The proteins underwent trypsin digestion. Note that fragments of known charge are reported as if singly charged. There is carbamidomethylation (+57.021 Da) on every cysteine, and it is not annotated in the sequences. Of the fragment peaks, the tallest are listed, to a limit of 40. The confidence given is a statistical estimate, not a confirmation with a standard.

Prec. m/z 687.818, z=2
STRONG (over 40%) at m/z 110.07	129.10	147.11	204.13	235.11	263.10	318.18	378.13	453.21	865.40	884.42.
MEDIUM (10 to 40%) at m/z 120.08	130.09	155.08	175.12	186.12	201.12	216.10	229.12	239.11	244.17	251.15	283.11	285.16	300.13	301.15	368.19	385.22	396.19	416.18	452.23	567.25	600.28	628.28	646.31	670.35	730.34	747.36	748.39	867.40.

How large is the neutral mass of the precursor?
1373.621 Da, from (m/z − 1.00728) × 2.

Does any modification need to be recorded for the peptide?
Yes, it carries deamidation on N3.

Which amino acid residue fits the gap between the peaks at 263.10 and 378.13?
For a gap of 115.03, the match is asparagine (N) with deamidation, with residue mass 115.03.

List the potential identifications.
DFN(deam)LHTNVDNGK 99%

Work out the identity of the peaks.
110.07 imm(H); 120.08 imm(F); 129.10 y1-H2O; 130.09 y1-NH3; 147.11 y1; 186.12 y2-H2O; 201.12 N(deam)L-CO internal; 204.13 y2; 216.10 TN internal; 229.12 N(deam)L internal; 235.11 a2; 239.11 HT internal; 251.15 LH internal; 263.10 b2; 301.15 y3-NH3; 318.18 y3; 378.13 b3; 416.18 y4-NH3; 452.23 HTNV internal; 600.28 a5; 628.28 b5; 646.31 y6; 730.34 y7-NH3; 747.36 y7; 867.40 y8-NH3; 884.42 y8

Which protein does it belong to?
SFRICE_000369 (SFRICE_000369, A0A2H1WGN4, Spodoptera frugiperda), residues 220 to 231 (shared; other genes: 1).

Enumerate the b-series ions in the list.
b2, b3 and b5.

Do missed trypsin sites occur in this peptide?
None present.